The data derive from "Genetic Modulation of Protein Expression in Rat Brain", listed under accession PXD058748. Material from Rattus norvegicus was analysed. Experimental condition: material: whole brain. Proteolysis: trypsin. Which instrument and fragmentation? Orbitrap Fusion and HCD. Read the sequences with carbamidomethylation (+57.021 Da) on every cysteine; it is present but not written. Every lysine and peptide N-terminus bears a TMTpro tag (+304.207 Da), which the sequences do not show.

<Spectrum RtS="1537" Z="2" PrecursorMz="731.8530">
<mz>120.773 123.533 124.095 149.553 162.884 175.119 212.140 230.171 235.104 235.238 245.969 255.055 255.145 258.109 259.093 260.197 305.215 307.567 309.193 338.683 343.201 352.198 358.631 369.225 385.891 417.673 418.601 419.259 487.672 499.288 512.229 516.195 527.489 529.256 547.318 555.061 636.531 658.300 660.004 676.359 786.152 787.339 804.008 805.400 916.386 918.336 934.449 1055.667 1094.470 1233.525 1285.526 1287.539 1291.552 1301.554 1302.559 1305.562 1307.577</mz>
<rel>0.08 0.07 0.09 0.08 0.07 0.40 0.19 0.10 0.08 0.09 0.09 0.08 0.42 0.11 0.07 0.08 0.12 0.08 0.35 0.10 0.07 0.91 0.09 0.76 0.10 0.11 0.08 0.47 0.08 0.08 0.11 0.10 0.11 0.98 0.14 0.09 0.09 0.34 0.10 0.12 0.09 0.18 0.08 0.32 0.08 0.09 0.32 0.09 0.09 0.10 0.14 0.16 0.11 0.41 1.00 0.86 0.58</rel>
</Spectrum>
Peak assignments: y1 (175.12); y2-NH3 (255.15); internal-QE (258.11); internal-EE (259.09); whole tag (305.22); y3-NH3 (352.20); y3 (369.23); b1 (419.26); y4-NH3 (512.23); internal-QEEE (516.20); y4 (529.26); b2 (547.32); y5 (658.30); b3 (676.36); y6 (787.34); b4 (805.40); y7 (916.39); b5 (934.45); b6 (1094.47)
Candidate peptides:
1. NQEEECPPR - very strong
PTMs: only the fixed ones; Chemical formula: C53[13C]7H96N16[15N]2O22S; Precursor mass error: +4.9 ppm; Neutral mass: 1461.691 Da